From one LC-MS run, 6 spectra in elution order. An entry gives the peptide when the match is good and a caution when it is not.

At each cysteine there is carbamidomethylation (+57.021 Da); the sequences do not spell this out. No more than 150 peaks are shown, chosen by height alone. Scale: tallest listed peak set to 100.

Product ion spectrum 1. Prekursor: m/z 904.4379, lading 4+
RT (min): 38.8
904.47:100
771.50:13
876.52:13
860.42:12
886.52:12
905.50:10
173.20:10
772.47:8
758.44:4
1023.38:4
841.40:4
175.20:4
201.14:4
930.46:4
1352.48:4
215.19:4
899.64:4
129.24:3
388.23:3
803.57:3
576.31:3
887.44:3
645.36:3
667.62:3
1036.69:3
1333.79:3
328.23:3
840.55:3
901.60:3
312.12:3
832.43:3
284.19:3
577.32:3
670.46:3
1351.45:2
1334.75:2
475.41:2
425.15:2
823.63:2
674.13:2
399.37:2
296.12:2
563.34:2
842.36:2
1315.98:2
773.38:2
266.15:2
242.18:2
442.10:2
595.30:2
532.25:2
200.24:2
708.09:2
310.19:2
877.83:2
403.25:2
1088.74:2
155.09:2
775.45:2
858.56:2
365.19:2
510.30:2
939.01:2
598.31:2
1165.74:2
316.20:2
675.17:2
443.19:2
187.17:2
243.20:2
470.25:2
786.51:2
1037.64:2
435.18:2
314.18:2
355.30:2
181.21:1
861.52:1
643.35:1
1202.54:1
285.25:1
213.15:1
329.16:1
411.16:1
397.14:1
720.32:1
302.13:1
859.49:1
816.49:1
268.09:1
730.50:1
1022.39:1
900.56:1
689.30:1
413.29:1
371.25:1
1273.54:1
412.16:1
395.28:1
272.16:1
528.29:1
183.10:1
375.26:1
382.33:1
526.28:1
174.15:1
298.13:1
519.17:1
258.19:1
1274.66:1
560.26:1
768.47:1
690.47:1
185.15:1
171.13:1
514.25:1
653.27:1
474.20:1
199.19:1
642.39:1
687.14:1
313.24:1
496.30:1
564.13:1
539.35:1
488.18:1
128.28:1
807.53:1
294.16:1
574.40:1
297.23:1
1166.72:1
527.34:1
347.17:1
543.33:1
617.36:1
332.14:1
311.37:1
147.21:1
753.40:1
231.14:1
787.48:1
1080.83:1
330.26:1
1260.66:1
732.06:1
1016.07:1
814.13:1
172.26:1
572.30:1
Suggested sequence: TVDPTEAAQAGGLDEDGKGPEQN(+0.98)PAEHKPSVIVTR
Assignment confidence: 0.65
Lower-ranked matches: TVDPTEAAQAGGLDEDGKGPEQ(+0.98)NPAEHKPSVIVTR (0.10)
Same sequence; the site is what is uncertain.
Measured neutral mass: 3613.722 Da
Annotated peaks (best match):
m/z 175.20: y(1)
m/z 375.26: y(3)
m/z 771.50: y(7)
m/z 899.64: y(8)
m/z 1036.69: y(9)
m/z 1165.74: y(10)
m/z 1333.79: y(12)
m/z 1023.38: y(19)^2+
m/z 1080.83: y(20)^2+
m/z 201.14: b(2)
m/z 316.20: b(3)
m/z 413.29: b(4)
m/z 514.25: b(5)
m/z 643.35: b(6)
m/z 395.28: b(4)-H2O
m/z 496.30: b(5)-H2O
m/z 173.20: a(2)
m/z 772.47: y(7) iso1
m/z 900.56: y(8) iso1
m/z 1037.64: y(9) iso1
m/z 1166.72: y(10) iso1
m/z 1334.75: y(12) iso1

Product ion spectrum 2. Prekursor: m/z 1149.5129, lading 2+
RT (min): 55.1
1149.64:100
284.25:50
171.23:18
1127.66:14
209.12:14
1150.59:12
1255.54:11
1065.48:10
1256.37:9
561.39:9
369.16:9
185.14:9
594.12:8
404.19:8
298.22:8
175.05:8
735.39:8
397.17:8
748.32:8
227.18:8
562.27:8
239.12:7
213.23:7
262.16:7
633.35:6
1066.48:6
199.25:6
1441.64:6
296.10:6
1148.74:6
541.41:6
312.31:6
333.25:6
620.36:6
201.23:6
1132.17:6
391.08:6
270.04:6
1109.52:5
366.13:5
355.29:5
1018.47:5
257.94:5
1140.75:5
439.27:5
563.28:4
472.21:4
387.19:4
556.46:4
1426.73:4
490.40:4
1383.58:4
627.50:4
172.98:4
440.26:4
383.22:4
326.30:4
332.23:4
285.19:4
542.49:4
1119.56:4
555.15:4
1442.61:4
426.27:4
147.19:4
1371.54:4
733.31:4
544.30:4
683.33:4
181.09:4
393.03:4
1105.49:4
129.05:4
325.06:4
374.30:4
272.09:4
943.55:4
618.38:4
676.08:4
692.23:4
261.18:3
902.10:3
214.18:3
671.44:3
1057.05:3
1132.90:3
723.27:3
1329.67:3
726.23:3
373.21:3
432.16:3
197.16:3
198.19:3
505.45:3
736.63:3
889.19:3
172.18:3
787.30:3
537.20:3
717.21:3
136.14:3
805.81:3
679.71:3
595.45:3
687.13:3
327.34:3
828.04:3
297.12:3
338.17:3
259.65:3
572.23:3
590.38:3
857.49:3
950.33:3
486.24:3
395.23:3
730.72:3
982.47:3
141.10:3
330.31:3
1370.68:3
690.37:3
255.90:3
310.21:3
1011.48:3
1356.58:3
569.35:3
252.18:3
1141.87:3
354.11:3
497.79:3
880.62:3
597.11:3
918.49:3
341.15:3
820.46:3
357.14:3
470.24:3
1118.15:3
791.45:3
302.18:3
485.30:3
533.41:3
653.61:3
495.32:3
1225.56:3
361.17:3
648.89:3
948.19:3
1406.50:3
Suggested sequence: VAILVDDMADTCGTICHAADK + a sodium ion in place of a proton (+21.982 Da) (site open)
Assignment confidence: 0.90
Measured neutral mass: 2297.011 Da
Annotated peaks:
m/z 147.19: y(1)
m/z 262.16: y(2)
m/z 333.25: y(3)
m/z 404.19: y(4)
m/z 541.41: y(5)
m/z 1441.64: y(13)
m/z 171.23: b(2)
m/z 284.25: b(3)
m/z 397.17: b(4)
m/z 857.49: b(8)
m/z 1065.48: b(10)
m/z 1383.58: b(13)
m/z 387.19: y(4)-NH3
m/z 683.33: y(6)-H2O
m/z 1140.75: parent-H2O^2+
m/z 1066.48: b(10) iso1
m/z 1442.61: y(13) iso1

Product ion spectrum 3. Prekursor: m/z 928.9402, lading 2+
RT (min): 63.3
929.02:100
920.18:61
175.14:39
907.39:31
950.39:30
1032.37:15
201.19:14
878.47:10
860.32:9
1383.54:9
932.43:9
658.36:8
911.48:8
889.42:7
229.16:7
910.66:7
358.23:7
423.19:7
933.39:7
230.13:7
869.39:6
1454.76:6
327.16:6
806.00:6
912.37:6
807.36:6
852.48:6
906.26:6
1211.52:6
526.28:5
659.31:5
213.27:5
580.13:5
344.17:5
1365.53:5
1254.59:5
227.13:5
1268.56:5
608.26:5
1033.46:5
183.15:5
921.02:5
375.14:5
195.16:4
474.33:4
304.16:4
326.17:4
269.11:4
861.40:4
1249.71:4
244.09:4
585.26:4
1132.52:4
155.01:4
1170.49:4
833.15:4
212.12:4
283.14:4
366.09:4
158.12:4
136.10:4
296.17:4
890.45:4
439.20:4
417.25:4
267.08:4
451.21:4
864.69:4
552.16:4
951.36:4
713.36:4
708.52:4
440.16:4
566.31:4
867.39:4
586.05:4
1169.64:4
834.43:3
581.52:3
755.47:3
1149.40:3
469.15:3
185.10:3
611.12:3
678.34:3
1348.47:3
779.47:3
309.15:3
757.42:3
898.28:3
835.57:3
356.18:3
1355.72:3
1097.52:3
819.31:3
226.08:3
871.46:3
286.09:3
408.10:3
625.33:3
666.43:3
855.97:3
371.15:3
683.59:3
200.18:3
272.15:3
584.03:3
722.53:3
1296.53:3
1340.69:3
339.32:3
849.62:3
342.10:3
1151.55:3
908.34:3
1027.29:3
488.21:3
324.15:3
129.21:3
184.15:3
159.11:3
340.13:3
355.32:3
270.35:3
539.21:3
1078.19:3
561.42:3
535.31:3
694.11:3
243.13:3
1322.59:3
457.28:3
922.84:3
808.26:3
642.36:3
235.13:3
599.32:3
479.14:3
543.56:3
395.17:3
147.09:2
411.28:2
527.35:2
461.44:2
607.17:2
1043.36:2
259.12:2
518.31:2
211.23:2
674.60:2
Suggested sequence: QTNLENLDQAFSVAER, carrying a sodium ion in place of a proton (+21.982 Da) at an undetermined site
Assignment confidence: 0.90
From protein: Plectin (PLEC, Q15149)
Organism: Homo sapiens
Measured neutral mass: 1855.866 Da
Annotated peaks:
m/z 175.14: y(1)
m/z 304.16: y(2)
m/z 375.14: y(3)
m/z 474.33: y(4)
m/z 779.47: y(7)
m/z 907.39: y(8)
m/z 230.13: b(2)
m/z 344.17: b(3)
m/z 608.26: b(5)
m/z 950.39: b(8)
m/z 1149.40: b(10)
m/z 1296.53: b(11)
m/z 1383.54: b(12)
m/z 286.09: y(2)-H2O
m/z 358.23: y(3)-NH3
m/z 889.42: y(8)-H2O
m/z 212.12: b(2)-H2O
m/z 326.17: b(3)-H2O
m/z 327.16: b(3)-NH3
m/z 439.20: b(4)-H2O
m/z 932.43: b(8)-H2O
m/z 1132.52: b(10)-NH3
m/z 1365.53: b(12)-H2O
m/z 807.36: a(7)
m/z 1268.56: a(11)
m/z 920.18: parent-H2O^2+
m/z 908.34: y(8) iso1
m/z 951.36: b(8) iso1

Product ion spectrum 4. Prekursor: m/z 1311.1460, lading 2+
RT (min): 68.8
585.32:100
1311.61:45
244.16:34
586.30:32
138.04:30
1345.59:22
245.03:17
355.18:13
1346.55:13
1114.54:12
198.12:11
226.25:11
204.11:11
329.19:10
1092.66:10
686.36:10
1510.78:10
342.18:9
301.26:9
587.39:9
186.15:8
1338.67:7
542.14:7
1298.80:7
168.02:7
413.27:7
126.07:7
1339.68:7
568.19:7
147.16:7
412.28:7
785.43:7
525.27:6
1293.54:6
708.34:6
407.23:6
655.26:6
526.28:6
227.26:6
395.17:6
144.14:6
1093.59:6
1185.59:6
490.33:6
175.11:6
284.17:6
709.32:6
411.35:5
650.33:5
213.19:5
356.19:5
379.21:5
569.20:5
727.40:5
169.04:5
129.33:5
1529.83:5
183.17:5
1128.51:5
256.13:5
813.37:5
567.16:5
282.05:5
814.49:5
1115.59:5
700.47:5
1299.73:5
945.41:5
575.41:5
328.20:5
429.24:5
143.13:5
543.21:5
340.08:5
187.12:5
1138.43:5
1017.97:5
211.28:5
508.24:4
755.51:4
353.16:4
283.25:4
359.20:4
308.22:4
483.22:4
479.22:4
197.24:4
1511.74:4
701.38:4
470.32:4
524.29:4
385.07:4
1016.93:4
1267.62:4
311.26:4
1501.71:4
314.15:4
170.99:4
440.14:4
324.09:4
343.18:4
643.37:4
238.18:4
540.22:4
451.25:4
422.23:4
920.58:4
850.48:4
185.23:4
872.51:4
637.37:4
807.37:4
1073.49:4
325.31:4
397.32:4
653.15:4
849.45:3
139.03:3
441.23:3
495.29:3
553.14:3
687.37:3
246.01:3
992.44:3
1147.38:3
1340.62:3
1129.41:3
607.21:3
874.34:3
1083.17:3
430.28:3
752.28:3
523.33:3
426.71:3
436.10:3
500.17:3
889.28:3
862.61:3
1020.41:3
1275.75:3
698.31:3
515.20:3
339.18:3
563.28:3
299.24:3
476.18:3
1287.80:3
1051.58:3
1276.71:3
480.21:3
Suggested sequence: GTGLQPGEEELPDIAPPLVTPDEPK + a sodium ion in place of a proton (+21.982 Da) (site open)
Assignment confidence: 0.40
Measured neutral mass: 2620.277 Da
Annotated peaks:
m/z 147.16: y(1)
m/z 244.16: y(2)
m/z 395.17: y(3)
m/z 607.21: y(5)
m/z 708.34: y(6)
m/z 807.37: y(7)
m/z 920.58: y(8)
m/z 1114.54: y(10)
m/z 1185.59: y(11)
m/z 1298.80: y(12)
m/z 1510.78: y(14)
m/z 329.19: b(4)
m/z 226.25: y(2)-H2O
m/z 198.12: b(3)-H2O
m/z 311.26: b(4)-H2O
m/z 440.14: b(5)-NH3
m/z 301.26: a(4)
m/z 429.24: a(5)
m/z 1115.59: y(10) iso1
m/z 1299.73: y(12) iso1
m/z 1511.74: y(14) iso1

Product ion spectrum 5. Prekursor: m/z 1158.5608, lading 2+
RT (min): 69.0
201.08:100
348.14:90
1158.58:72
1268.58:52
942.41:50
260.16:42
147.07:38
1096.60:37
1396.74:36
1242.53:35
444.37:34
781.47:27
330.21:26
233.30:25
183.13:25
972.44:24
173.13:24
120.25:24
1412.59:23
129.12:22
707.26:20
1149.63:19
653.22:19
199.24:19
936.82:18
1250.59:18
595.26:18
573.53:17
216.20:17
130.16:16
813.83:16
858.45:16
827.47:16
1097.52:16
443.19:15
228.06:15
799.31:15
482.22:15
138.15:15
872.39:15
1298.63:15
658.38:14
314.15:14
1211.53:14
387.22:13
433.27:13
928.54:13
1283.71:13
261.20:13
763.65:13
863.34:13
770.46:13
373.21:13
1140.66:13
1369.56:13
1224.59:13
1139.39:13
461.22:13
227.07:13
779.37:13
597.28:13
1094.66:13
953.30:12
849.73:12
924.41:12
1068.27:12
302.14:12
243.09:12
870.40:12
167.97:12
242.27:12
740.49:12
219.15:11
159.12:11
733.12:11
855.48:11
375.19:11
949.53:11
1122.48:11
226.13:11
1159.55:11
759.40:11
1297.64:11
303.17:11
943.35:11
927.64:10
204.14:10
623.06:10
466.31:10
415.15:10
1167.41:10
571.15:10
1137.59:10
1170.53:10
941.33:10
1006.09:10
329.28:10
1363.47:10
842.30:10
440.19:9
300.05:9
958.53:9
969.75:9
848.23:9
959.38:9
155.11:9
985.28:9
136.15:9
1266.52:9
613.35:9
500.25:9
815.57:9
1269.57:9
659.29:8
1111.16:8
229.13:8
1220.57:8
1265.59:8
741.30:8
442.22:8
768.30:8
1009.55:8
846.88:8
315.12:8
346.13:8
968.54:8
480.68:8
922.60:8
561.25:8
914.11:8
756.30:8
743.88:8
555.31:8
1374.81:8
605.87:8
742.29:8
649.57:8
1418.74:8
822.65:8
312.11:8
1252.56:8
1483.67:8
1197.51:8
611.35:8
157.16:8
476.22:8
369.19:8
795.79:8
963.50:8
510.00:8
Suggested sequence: EAFLNTEDKGDSLDSVEALIK, carrying a sodium ion in place of a proton (+21.982 Da) at an undetermined site
Assignment confidence: 0.90
From protein: Spectrin alpha chain, non-erythrocytic 1 (SPTAN1, Q13813)
Organism: Homo sapiens
Measured neutral mass: 2315.107 Da
Annotated peaks:
m/z 147.07: y(1)
m/z 260.16: y(2)
m/z 373.21: y(3)
m/z 444.37: y(4)
m/z 759.40: y(7)
m/z 1009.55: y(9)
m/z 1096.60: y(10)
m/z 1211.53: y(11)
m/z 1268.58: y(12)
m/z 1396.74: y(13)
m/z 756.30: y(14)^2+
m/z 201.08: b(2)
m/z 348.14: b(3)
m/z 461.22: b(4)
m/z 1220.57: b(11)
m/z 129.12: y(1)-H2O
m/z 555.31: y(5)-H2O
m/z 1250.59: y(12)-H2O
m/z 183.13: b(2)-H2O
m/z 330.21: b(3)-H2O
m/z 443.19: b(4)-H2O
m/z 658.38: b(6)-H2O
m/z 173.13: a(2)
m/z 433.27: a(4)
m/z 1149.63: parent-H2O^2+
m/z 1097.52: y(10) iso1
m/z 1269.57: y(12) iso1

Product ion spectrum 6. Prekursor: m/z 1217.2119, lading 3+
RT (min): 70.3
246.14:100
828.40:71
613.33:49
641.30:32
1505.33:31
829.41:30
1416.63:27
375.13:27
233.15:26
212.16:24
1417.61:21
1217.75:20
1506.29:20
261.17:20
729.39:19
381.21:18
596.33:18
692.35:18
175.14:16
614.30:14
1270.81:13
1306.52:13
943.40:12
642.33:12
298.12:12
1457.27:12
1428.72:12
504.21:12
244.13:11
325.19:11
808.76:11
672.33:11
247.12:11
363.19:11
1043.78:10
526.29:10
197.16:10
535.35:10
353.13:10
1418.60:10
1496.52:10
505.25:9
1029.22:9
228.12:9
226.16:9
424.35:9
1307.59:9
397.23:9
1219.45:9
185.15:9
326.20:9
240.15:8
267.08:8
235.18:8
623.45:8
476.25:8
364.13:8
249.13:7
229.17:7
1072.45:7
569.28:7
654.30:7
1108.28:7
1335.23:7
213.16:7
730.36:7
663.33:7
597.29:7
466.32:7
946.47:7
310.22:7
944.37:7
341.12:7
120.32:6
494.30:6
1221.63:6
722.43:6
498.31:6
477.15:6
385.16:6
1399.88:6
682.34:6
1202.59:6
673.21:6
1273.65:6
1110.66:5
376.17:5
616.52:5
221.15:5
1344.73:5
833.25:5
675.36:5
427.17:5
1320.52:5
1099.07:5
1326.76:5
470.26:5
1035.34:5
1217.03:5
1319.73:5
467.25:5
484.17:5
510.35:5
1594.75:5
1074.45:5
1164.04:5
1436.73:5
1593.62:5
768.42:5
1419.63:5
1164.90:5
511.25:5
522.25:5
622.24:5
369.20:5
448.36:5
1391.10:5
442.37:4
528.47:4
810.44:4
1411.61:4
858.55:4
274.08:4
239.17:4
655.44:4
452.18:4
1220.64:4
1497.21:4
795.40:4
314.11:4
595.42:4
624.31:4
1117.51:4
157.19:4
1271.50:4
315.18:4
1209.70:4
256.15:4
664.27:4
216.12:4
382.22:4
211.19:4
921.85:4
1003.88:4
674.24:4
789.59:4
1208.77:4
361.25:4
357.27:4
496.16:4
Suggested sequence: not identified
Measured neutral mass: 3648.614 Da

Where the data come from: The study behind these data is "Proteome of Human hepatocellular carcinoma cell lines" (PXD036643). Organism: Homo sapiens. Sample conditions: run type: fraction series; strain: HCCLM3; material: cultured cells; health: hepatocellular carcinoma; medium: DMEM with 10% fetal bovine serum; extract: whole-cell lysate tryptic peptides, high-pH reversed-phase fractionated; fraction: 3. The proteins were cleaved with trypsin. How were the spectra acquired? On Q Exactive HF, using HCD. Fragment masses are of low resolution, good to about 0.5 m/z.